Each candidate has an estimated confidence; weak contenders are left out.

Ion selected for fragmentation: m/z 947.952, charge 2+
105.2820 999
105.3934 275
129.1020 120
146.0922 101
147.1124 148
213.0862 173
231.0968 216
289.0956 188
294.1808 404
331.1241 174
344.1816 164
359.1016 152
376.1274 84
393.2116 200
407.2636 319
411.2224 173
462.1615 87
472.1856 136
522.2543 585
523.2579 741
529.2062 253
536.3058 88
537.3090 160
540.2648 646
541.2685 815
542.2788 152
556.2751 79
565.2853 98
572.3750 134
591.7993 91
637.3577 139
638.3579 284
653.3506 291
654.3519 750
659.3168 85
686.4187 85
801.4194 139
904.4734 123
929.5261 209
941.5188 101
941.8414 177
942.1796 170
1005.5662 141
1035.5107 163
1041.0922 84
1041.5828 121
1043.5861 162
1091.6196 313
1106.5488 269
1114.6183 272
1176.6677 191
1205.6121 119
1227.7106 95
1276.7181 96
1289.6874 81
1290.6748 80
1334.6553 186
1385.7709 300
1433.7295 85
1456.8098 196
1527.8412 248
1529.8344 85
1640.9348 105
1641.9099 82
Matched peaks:
  147.1124 y1+ +K
  904.4734 y8+
  1035.5107 y9+ +M
  1106.5488 y10+ +A
  1205.6121 y11+ +V
  1334.6553 y12+ +E
  1433.7295 y13+ +V
  331.1241 b3+ +SNE
  462.1615 b4+ +M
  129.1020 y1-H2O+
  659.3168 y12-NH3++
Call: SNEMVEVAMSDISNQLK
Estimated confidence: high
Not ruled out: SNEMVEVAM[Oxidation]SDIANQLK (very low)
Modifications: none | Elemental formula: C77H131N21O30S2 | Share of listed intensity explained: 11% | Backbone bonds with an ion: 8 of 16
Likely interfering peptide: QC[Carbamidomethyl]SLGITAGQLAIAAGTIANSGVNPVTKK (3+), giving b2+ 289.0956, b3+ 376.1274, y5+ 572.3750, y6+ 686.4187, y10+ 1043.5861, y11+ 1114.6183, y14+ 1385.7709, y15+ 1456.8098, y16+ 1527.8412, y17+ 1640.9348

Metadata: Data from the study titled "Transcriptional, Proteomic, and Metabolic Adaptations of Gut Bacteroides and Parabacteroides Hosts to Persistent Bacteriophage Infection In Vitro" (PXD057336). The proteins underwent trypsin digestion. The mass spectrometer used was Orbitrap Exploris 480, with HCD as the fragmentation method.